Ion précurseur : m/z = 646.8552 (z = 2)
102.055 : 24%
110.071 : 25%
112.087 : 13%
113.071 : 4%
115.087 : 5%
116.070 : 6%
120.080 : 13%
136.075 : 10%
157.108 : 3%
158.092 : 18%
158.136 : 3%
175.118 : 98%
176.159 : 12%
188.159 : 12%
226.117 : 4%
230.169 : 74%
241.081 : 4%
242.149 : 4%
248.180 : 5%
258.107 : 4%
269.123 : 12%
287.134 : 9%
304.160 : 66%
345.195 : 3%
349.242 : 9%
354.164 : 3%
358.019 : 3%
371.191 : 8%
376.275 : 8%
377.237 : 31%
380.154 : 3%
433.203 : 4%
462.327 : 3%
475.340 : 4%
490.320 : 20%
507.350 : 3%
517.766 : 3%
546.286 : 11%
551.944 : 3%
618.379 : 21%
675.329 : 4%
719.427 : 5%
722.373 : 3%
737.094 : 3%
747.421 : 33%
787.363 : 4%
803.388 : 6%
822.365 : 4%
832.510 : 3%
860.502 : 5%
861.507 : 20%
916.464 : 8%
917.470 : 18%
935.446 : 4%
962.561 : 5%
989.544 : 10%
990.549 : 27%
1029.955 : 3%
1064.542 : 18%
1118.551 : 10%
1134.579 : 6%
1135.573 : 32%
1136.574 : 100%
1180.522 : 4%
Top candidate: [TMT6plex]-FLQELEER (99%)
PTMs: a TMT 6/10/11-plex tag on the N-terminus
Molecular formula: C55[13C]4H94N13[15N]O18
Share of listed intensity explained: 56%
Bond coverage: 7 of 7
Source protein: Uncharacterized protein (NEMVEDRAFT_v1g84350, A7RKE8)
Taxon: Nematostella vectensis
Residues whose order the peaks leave open: none
Fragment matches:
mz,ion
175.118,y1
230.169,cleaved tag
304.160,y2
747.421,b4
377.237,b1
102.055,imm. E
618.379,b3
490.320,b2
158.092,y1-NH3
120.080,imm. F
112.087,imm. R-NH3
546.286,y4
989.544,b6
287.134,y2-NH3
349.242,a1
916.464,y7
371.191,LQE internal
803.388,y6
719.427,a4
860.502,b5
675.329,y5
242.149,LQ internal
433.203,y3
258.107,QE internal
462.327,a2
832.510,a5
157.108,y1-H2O

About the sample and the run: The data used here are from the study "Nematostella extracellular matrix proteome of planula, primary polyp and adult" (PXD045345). This sample is of Nematostella vectensis origin. Sample details: material: decellularized mesoglea (extracellular matrix). Cleaved with trypsin. The mass spectrometer used for acquisition was Q Exactive.